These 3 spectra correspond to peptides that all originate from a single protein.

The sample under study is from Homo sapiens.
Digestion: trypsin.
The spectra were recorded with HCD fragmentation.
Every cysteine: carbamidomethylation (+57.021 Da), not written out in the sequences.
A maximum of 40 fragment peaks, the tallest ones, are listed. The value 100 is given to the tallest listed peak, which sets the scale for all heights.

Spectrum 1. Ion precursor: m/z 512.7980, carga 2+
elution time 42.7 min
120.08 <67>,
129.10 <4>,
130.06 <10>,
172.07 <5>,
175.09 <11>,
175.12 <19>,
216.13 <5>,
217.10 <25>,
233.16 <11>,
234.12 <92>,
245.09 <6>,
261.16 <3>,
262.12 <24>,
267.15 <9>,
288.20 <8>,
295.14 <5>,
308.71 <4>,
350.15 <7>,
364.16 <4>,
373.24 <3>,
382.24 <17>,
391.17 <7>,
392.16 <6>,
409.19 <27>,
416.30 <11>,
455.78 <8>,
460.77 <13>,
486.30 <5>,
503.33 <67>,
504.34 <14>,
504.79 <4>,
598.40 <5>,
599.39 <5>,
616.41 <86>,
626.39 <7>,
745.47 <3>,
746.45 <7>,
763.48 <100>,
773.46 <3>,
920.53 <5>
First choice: NFFLSKIR [99%]
Fragment assignments:
120.08 <67> <imm. F>,
129.10 <4> <unknown>,
130.06 <10> <unknown>,
172.07 <5> <unknown>,
175.09 <11> <unknown>,
175.12 <19> <y1>,
216.13 <5> <int(SK)>,
217.10 <25> <unknown>,
233.16 <11> <int(FL-28)>,
234.12 <92> <a2>,
245.09 <6> <b2-17>,
261.16 <3> <int(FL)>,
262.12 <24> <b2>,
267.15 <9> <int(FF-28)>,
288.20 <8> <y2>,
295.14 <5> <int(FF)>,
308.71 <4> <y5^2>,
350.15 <7> <unknown>,
364.16 <4> <unknown>,
373.24 <3> <y6-18^2>,
382.24 <17> <y6^2>,
391.17 <7> <b3-18>,
392.16 <6> <b3-17>,
409.19 <27> <b3>,
416.30 <11> <y3>,
455.78 <8> <y7^2>,
460.77 <13> <unknown>,
486.30 <5> <y4-17>,
503.33 <67> <y4>,
504.34 <14> <unknown>,
504.79 <4> <unknown>,
598.40 <5> <y5-18>,
599.39 <5> <y5-17>,
616.41 <86> <y5>,
626.39 <7> <unknown>,
745.47 <3> <y6-18>,
746.45 <7> <y6-17>,
763.48 <100> <y6>,
773.46 <3> <unknown>,
920.53 <5> <unknown>

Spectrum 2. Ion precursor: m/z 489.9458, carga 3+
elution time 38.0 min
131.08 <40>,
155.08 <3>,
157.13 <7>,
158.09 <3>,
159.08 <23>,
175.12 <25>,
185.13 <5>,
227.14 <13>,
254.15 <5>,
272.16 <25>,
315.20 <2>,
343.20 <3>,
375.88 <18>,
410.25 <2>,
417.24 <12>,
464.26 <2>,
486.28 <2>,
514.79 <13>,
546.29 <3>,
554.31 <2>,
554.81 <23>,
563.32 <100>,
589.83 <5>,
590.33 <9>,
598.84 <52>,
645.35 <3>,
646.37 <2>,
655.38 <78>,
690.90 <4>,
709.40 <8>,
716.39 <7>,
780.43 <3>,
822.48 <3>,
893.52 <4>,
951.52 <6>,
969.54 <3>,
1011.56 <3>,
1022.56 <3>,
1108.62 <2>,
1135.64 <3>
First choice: SALAPGVRAVELER [99%]
Fragment assignments:
131.08 <40> <a2>,
155.08 <3> <int(PG)>,
157.13 <7> <int(AL-28)>,
158.09 <3> <y1-17>,
159.08 <23> <b2>,
175.12 <25> <y1>,
185.13 <5> <int(AL)>,
227.14 <13> <unknown>,
254.15 <5> <b3-18>,
272.16 <25> <b3>,
315.20 <2> <a4>,
343.20 <3> <b4>,
375.88 <18> <unknown>,
410.25 <2> <int(PGVR)>,
417.24 <12> <y3>,
464.26 <2> <unknown>,
486.28 <2> <y8^2>,
514.79 <13> <y9^2>,
546.29 <3> <y4>,
554.31 <2> <y10-18^2>,
554.81 <23> <y10-17^2>,
563.32 <100> <y10^2>,
589.83 <5> <y11-18^2>,
590.33 <9> <y11-17^2>,
598.84 <52> <y11^2>,
645.35 <3> <y5>,
646.37 <2> <unknown>,
655.38 <78> <y12^2>,
690.90 <4> <y13^2>,
709.40 <8> <unknown>,
716.39 <7> <y6>,
780.43 <3> <unknown>,
822.48 <3> <unknown>,
893.52 <4> <unknown>,
951.52 <6> <unknown>,
969.54 <3> <unknown>,
1011.56 <3> <y9-17>,
1022.56 <3> <unknown>,
1108.62 <2> <y10-17>,
1135.64 <3> <unknown>

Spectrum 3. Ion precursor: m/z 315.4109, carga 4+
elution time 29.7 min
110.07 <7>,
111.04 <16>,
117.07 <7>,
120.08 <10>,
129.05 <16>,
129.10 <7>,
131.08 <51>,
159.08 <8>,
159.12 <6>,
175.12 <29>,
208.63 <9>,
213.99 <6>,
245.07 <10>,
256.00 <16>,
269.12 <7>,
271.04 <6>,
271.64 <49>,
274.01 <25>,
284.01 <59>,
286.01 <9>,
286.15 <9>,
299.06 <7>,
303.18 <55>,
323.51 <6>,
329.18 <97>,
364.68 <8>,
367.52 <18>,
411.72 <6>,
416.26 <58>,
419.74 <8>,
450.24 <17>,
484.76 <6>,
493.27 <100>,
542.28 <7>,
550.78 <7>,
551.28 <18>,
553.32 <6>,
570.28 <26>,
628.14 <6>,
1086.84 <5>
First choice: SAN[+0.9840]FREHIQR [99%]
Fragment assignments:
110.07 <7> <imm. H>,
111.04 <16> <unknown>,
117.07 <7> <unknown>,
120.08 <10> <imm. F>,
129.05 <16> <unknown>,
129.10 <7> <unknown>,
131.08 <51> <a2>,
159.08 <8> <b2>,
159.12 <6> <unknown>,
175.12 <29> <y1>,
208.63 <9> <y3^2>,
213.99 <6> <unknown>,
245.07 <10> <unknown>,
256.00 <16> <unknown>,
269.12 <7> <unknown>,
271.04 <6> <unknown>,
271.64 <49> <unknown>,
274.01 <25> <unknown>,
284.01 <59> <unknown>,
286.01 <9> <unknown>,
286.15 <9> <y2-17>,
299.06 <7> <unknown>,
303.18 <55> <y2>,
323.51 <6> <unknown>,
329.18 <97> <y7^3>,
364.68 <8> <unknown>,
367.52 <18> <y8^3>,
411.72 <6> <unknown>,
416.26 <58> <y3>,
419.74 <8> <y6^2>,
450.24 <17> <unknown>,
484.76 <6> <y7-17^2>,
493.27 <100> <y7^2>,
542.28 <7> <unknown>,
550.78 <7> <y8^2>,
551.28 <18> <unknown>,
553.32 <6> <y4>,
570.28 <26> <int(FREH)>,
628.14 <6> <unknown>,
1086.84 <5> <unknown>

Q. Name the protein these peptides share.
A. E3 ubiquitin-protein ligase RNF114 (RNF114, Q9Y508).

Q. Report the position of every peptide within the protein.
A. SALAPGVRAVELER (69-82), NFFLSKIR (97-104), SANFREHIQR (188-197).

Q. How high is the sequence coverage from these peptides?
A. 32/228 residues (14%).